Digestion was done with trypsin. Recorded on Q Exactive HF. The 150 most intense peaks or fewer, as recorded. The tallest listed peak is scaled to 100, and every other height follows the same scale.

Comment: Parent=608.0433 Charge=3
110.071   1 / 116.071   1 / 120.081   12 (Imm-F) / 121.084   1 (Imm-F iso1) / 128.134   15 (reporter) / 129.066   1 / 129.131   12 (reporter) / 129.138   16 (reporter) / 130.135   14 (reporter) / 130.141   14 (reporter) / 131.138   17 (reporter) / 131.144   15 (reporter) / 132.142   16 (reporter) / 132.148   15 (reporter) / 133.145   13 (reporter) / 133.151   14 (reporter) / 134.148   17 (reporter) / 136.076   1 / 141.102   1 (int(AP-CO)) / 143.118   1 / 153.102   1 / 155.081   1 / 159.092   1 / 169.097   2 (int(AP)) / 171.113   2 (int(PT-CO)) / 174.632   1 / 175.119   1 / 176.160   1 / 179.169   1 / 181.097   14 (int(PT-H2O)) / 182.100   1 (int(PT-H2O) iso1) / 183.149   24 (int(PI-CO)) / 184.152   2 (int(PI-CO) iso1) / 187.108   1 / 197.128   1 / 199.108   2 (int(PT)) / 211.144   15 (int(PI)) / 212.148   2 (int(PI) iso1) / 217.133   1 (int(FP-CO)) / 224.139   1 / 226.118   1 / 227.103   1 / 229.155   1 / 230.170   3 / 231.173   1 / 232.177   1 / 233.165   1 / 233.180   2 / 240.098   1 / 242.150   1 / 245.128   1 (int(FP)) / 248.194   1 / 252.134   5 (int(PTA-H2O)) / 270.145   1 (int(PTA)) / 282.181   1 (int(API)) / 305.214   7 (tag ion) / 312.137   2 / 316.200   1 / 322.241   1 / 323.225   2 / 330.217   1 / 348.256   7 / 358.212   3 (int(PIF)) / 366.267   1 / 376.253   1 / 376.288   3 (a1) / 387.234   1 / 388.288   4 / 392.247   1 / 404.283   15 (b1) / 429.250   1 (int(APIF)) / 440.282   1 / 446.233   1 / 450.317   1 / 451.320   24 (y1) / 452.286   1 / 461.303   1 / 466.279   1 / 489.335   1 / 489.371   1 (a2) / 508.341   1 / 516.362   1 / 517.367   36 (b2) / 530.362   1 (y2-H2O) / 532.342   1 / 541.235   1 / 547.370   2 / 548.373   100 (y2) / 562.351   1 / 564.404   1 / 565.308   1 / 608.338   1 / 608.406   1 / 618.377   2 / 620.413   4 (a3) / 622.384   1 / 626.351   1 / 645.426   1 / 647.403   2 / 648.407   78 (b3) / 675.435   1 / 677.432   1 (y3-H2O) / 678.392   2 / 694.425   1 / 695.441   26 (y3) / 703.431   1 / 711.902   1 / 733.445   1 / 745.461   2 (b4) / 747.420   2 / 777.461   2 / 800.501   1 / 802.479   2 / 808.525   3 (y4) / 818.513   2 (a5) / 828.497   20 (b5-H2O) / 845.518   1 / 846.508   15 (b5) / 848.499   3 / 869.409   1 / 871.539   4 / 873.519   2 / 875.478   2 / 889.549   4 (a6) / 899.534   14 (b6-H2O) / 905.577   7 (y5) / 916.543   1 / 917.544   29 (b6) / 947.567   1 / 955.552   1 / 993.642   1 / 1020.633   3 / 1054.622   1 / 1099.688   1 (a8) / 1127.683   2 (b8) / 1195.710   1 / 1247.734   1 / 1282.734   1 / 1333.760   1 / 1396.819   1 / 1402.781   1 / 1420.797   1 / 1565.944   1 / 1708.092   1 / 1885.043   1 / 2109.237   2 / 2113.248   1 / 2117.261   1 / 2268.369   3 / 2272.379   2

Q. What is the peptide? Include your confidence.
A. [TMTpro]-VLMPTAPIFPK[TMTpro] - firm

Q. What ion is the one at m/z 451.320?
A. m/z 451.320: y1, the last residue (K), charge 1+.

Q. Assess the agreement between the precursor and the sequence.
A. Calculated m/z: 608.0434; error: -0.1 ppm.

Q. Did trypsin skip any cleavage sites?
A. The peptide contains none.

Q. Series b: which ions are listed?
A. b1, b2, b3, b4, b5, b6 and b8.